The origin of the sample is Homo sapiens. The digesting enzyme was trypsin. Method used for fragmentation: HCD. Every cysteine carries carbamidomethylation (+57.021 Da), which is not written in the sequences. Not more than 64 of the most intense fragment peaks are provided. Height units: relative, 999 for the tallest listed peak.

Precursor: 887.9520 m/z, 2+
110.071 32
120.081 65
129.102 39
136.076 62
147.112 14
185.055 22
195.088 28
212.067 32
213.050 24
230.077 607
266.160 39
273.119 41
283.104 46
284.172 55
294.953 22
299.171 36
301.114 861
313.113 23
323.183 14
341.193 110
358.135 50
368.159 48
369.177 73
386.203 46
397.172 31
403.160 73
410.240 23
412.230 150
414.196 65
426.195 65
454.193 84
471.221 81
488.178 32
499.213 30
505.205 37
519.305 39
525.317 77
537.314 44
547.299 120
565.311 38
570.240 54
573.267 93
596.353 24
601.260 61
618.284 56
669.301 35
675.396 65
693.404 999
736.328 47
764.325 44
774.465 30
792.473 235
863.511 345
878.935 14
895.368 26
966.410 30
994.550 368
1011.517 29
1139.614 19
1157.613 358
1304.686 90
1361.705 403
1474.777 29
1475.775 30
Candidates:
1. DNAIGFYMAVPALAGHK, 98%
PTMs: none | Theoretical neutral mass: 1773.8872 Da | Mass error: +1.3 ppm | Backbone bonds with an ion: 15 of 16 | Taxon: Homo sapiens | Neutral mass: 1773.889 Da | Order taken from the database: D1-N2
Assigned peaks: y1 (147.112), y2 (284.172), y3 (341.193), y4 (412.230), y5 (525.317), y6 (596.353), y7 (693.404), y8 (792.473), y9 (863.511), y10 (994.550), y11 (1157.613), y12 (1304.686), y13 (1361.705), y14 (1474.777), b2 (230.077), b3 (301.114), b4 (414.196), b5 (471.221), b6 (618.284), y1-H2O (129.102), y2-H2O (266.160), y3-H2O (323.183), b2-H2O (212.067), b2-NH3 (213.050), b3-H2O (283.104), b4-NH3 (397.172), b5-NH3 (454.193), b6-NH3 (601.260), b7-NH3 (764.325), b8-NH3 (895.368), b9-NH3 (966.410), a3 (273.119), a4 (386.203), int GH (195.088), int NAI (299.171), int GFY (368.159), int PALAG (410.240), int PALAGH (547.299), H immonium (110.071), F immonium (120.081), Y immonium (136.076), y14 13C (1475.775)